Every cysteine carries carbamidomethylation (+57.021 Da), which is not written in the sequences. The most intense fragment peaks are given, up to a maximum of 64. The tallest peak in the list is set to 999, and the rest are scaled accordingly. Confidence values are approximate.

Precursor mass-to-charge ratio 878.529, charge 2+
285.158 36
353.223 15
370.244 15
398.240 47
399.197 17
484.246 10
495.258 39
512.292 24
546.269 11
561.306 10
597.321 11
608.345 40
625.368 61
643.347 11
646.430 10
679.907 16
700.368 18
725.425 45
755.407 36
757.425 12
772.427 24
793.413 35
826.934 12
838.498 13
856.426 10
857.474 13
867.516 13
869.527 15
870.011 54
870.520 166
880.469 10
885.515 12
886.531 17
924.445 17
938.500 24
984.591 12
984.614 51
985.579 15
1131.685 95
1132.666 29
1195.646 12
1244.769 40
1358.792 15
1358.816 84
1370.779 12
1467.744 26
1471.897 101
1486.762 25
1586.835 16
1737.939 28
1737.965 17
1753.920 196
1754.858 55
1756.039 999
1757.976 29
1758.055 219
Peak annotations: 285.16 -> b3; 370.24 -> a4; 398.24 -> b4; 484.25 -> internal-PEKE; 495.26 -> b5-NH3; 512.29 -> b5; 608.35 -> b6-NH3; 625.37 -> b6; 679.91 -> y11++; 725.43 -> internal-PEKELK; 755.41 -> b7-NH3; 772.43 -> b7; 867.52 -> b8-H2O; 869.53 -> precursor-H2O++; 870.01 -> precursor-NH3++; 885.52 -> b8; 984.61 -> y8; 1131.69 -> y9; 1244.77 -> y10; 1358.82 -> y11; 1471.90 -> y12; 1756.04 -> precursor
Top hit: GNIINIFLPEKELKK
Confidence in the match: 90%
Mods: none
Bond coverage: 6 of 14
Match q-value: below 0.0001
Species: Chryseobacterium nematophagum
Observed mass: 1755.043 Da

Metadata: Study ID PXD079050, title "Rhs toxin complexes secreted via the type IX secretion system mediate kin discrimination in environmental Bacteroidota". The sample was obtained from Chryseobacterium nematophagum. Recorded for this sample: material: culture supernatant (secreted proteins); time: overnight culture; extract: TCA precipitation. Digestion protease: trypsin. Measured on timsTOF HT.